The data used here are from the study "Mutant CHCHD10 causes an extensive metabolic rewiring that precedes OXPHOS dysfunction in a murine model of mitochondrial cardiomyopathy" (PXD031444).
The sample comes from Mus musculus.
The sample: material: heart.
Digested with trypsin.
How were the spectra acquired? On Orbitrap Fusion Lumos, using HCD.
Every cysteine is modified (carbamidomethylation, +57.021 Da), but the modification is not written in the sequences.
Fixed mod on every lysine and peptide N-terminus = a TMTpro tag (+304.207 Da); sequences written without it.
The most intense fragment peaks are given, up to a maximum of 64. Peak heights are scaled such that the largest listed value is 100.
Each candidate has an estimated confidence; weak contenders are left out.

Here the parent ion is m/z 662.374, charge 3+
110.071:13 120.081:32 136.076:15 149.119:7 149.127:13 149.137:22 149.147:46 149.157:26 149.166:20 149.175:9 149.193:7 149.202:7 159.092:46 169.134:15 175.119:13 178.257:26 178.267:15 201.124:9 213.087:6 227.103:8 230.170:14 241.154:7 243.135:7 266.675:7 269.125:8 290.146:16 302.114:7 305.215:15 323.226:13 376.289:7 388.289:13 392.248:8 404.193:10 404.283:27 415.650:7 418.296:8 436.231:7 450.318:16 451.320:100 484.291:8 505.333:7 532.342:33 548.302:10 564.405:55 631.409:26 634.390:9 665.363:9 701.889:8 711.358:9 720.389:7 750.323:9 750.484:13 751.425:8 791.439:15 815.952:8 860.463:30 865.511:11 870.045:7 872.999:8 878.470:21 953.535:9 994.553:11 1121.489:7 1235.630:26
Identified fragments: y1 at 451.320, y2 at 564.405, y3 at 750.484, y4 at 865.511, y5 at 994.553, b1 at 404.283, b2 at 532.342, b3 at 631.409, b4 at 791.439, b5 at 878.470, b8 at 1235.630, b5-H2O at 860.463, a1 at 376.289, int. SI at 201.124, int. IE at 243.135, int. DW at 302.114, immonium W at 159.092, intact tag at 305.215
Top candidate: VQVCSIEDWLK
Certainty: very high
Modified residues: only the fixed ones
Monoisotopic mass: 1984.0949 Da
Matched intensity: 45%
Bonds covered: 10 of 10
From protein: F-box and leucine-rich protein 22 (Fbxl22, Q8C7B6)
Location: 77-87
Taxon: Mus musculus
Order not shown by the fragments: none